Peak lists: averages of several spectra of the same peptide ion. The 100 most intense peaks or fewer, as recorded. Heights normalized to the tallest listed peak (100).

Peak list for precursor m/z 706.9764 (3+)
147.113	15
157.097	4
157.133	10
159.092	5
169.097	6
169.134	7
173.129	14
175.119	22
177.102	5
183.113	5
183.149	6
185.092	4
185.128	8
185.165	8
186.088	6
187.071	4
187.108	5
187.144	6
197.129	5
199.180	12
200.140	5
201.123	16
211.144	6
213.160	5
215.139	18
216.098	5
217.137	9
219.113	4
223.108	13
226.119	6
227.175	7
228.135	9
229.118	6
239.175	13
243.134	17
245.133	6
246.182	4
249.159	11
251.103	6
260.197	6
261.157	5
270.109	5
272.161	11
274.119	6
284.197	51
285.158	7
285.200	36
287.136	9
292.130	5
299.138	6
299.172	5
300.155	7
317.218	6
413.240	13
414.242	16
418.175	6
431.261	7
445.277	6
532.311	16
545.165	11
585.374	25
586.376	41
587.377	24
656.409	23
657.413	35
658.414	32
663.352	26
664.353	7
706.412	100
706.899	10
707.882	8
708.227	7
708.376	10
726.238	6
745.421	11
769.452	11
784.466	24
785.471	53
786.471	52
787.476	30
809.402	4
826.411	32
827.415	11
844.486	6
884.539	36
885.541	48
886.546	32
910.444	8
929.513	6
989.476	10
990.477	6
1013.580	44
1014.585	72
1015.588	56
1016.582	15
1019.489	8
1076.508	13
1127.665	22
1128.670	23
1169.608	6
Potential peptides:
1) EGTC[Carbamidomethyl]DYLGFSYYMTNAVK 99%
Mods: carbamidomethylation on C4 | Formula: C94H135N21O31S2 | Monoisotopic mass: 2117.9074 Da | Intensity explained: 12% | Species: Escherichia coli | Order not shown by the fragments: E1-G2, T3-Y6, L7-F9
Identified fragments: y1 147.113; b2 187.071; y2 246.182; b3-H2O 270.109; y3 317.218; y4 431.261; y5 532.311; b5-H2O 545.165; y6 663.352; y6 isotope 664.353; b6 726.238; y7 826.411; y7 isotope 827.415; y8 989.476; y8 isotope 990.477; y9 1076.508

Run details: Organism(s): Escherichia coli. The technique used to fragment the peptides was HCD.